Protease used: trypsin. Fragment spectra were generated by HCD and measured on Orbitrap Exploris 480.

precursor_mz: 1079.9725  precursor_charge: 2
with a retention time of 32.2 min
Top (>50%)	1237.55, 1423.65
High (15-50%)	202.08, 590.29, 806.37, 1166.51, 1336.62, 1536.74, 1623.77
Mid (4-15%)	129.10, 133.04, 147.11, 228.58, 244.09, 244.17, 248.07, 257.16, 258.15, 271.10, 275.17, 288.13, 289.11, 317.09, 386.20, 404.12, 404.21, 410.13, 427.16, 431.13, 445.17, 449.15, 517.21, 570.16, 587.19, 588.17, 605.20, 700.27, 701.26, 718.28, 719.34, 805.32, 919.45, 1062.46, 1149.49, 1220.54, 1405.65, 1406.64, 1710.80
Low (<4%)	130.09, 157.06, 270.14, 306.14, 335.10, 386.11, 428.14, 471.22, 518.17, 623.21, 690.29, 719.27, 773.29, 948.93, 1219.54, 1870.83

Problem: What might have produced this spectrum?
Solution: SNSC[Carbamidomethyl]SSISVASC[Carbamidomethyl]ISEWEQK
Probability: 99%
Other contenders: none

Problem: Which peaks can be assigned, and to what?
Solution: y12 (1423.65), y10 (1237.55), y9 (1166.51), y6 (806.37), y4 (590.29), y11 (1336.62), y14 (1623.77), y13 (1536.74), b2 (202.08), y2 (275.17), b3 (289.11), y15 (1710.80), y7 (919.45), y3-H2O (386.20), y3 (404.21), y5 (719.34), y2-NH3 (258.15), internal SC[Carbamidomethyl] (248.07), b6-H2O (605.20), b7-H2O (718.28), b4-H2O (431.13), internal EWE (445.17), y1-H2O (129.10), y9-NH3 (1149.49), b4 (449.15), internal EWE-H2O (427.16), y12-NH3 (1406.64), y12-H2O (1405.65), b3-H2O (271.10), y1 (147.11), immonium C(cam) (133.04), y2-H2O (257.16), b8-H2O (805.32), b11-H2O (1062.46), y10-H2O isotope (1220.54), internal SC[Carbamidomethyl]S-H2O (317.09), b5-H2O (518.17), b7-NH3 (719.27), b6 (623.21), internal SC[Carbamidomethyl]S (335.10), y16 (1870.83), y1-NH3 (130.09), y10-H2O (1219.54)

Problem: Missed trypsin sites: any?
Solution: Zero.

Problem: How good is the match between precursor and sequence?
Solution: From the calculated m/z, 1079.9726, an error of -0.1 ppm follows.

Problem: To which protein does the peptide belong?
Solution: Kinesin-like protein KIF23 (KIF23, Q02241), residues 714 to 732.

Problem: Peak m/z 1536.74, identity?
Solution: mz=1536.74; ion=y13; description=the last 13 residues (ISVASCISEWEQK), charge 1+